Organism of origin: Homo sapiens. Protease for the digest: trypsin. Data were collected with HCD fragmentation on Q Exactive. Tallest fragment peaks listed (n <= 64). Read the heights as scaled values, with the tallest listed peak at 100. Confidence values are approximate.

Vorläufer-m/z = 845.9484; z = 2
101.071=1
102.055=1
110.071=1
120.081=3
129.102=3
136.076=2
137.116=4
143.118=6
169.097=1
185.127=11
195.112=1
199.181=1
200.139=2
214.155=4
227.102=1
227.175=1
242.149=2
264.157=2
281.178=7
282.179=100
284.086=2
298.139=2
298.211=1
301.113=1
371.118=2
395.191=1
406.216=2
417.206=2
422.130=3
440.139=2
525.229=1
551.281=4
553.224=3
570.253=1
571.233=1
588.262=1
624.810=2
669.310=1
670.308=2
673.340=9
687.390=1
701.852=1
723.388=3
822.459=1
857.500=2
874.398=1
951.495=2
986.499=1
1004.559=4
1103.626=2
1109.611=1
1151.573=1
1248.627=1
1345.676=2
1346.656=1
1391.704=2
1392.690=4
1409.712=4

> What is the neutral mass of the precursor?
Computed: 1689.882 Da. Method: (m/z − 1.00728) × 2.

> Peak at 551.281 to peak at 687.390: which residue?
Subtraction gives 136.109, which matches the residue mass of lysine (K) with a heavy SILAC label (136.109).

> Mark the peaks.
282.179 = y2; 185.127 = y1; 1409.712 = b14; 1392.690 = b14-NH3; 1004.559 = y9; 551.281 = y5; 120.081 = Imm-F; 857.500 = y8; 1391.704 = b14-H2O; 1103.626 = y10; 670.308 = b7-NH3; 284.086 = b3-NH3; 406.216 = internal K[+8.0142]PGD; 371.118 = b4-NH3; 101.071 = a1; 570.253 = b6-H2O; 874.398 = b9-NH3; 687.390 = y6; 301.113 = b3; 571.233 = b6-NH3; 588.262 = b6; 986.499 = b10-H2O

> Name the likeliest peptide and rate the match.
QGDSSLVFGIK[+8.0142]PGDPR[+10.0083] - 99%

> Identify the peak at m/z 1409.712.
m/z 1409.712 is due to b14, that is, the first 14 residues (QGDSSLVFGIKPGD), charge 1+.

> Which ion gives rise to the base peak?
The peak at m/z 282.179 comes from y2, that is, the last 2 residues (PR), charge 1+.